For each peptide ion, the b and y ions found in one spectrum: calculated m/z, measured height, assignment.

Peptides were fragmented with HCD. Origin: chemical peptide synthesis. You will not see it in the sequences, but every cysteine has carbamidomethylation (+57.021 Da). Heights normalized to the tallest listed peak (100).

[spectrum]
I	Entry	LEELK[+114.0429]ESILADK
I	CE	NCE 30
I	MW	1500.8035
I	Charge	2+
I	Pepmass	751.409
peak|mz|Height|Ion
1|147.113|26|y1
2|243.134|94|b2
3|262.140|44|y2
4|333.177|61|y3
5|372.177|75|b3
6|446.261|53|y4
7|485.261|25|b4
8|509.282|20|y8 2+
9|559.345|14|y5
10|565.824|32|y9 2+
11|630.346|27|y10 2+
12|646.377|51|y6
13|694.867|40|y11 2+
14|727.398|18|b5
15|775.420|100|y7
16|856.441|9|b6
17|943.473|8|b7
18|1017.557|89|y8
19|1056.557|11|b8
20|1130.642|48|y9
21|1169.641|9|b9
22|1240.678|5|b10
23|1259.684|46|y10
24|1355.705|2|b11
25|1388.727|6|y11

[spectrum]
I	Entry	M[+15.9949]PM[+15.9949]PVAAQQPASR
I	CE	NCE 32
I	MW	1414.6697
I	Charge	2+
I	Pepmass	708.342
peak|mz|Height|Ion
1|175.119|3|y1
2|245.095|27|b2
3|262.151|2|y2
4|333.188|1|y3
5|392.131|20|b3
6|430.241|21|y4
7|512.780|13|y10 2+
8|558.299|8|y5
9|586.298|12|y11 2+
10|588.252|3|b5
11|634.824|8|y12 2+
12|659.289|2|b6
13|686.358|9|y6
14|757.395|20|y7
15|828.432|34|y8
16|927.501|7|y9
17|1024.553|100|y10
18|1171.589|5|y11
19|1268.642|1|y12

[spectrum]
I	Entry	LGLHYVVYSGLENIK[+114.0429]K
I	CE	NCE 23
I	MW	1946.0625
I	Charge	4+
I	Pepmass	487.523
peak|mz|Height|Ion
1|147.113|15|y1
2|171.113|8|b2
3|308.692|10|y4 2+
4|334.857|14|y8 3+
5|342.197|17|b6 2+
6|373.214|10|y5 2+
7|389.212|18|y9 3+
8|389.251|41|y2
9|391.732|19|b7 2+
10|421.256|4|b4
11|422.235|7|y10 3+
12|429.756|12|y6 2+
13|458.267|31|y7 2+
14|473.263|44|b8 2+
15|501.783|80|y8 2+
16|516.779|7|b9 2+
17|545.290|26|b10 2+
18|555.298|4|y13 3+
19|583.314|100|y9 2+
20|584.319|20|b5
21|592.993|11|y14 3+
22|601.832|9|b11 2+
23|612.000|84|y15 3+
24|616.378|64|y4
25|632.848|18|y10 2+
26|666.353|11|b12 2+
27|682.383|5|y11 2+
28|683.388|51|b6
29|723.375|10|b13 2+
30|745.420|47|y5
31|782.456|77|b7
32|832.444|9|y13 2+
33|858.504|4|y6
34|915.526|12|y7
35|945.519|17|b8
36|1002.558|11|y8
37|1089.573|23|b10

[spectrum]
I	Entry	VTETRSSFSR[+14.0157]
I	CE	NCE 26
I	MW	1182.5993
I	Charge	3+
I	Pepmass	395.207
peak|mz|Height|Ion
1|189.135|1|y1
2|201.123|3|b2
3|427.728|18|y7 2+
4|492.249|43|y8 2+
5|542.773|100|y9 2+
6|597.299|2|y5

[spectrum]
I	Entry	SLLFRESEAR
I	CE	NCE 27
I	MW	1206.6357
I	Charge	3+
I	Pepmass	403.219
peak|mz|Height|Ion
1|175.119|2|y1
2|201.123|7|b2
3|246.156|9|y2
4|374.191|2|y6 2+
5|447.725|23|y7 2+
6|504.267|100|y8 2+
7|560.809|5|y9 2+
8|591.273|2|y5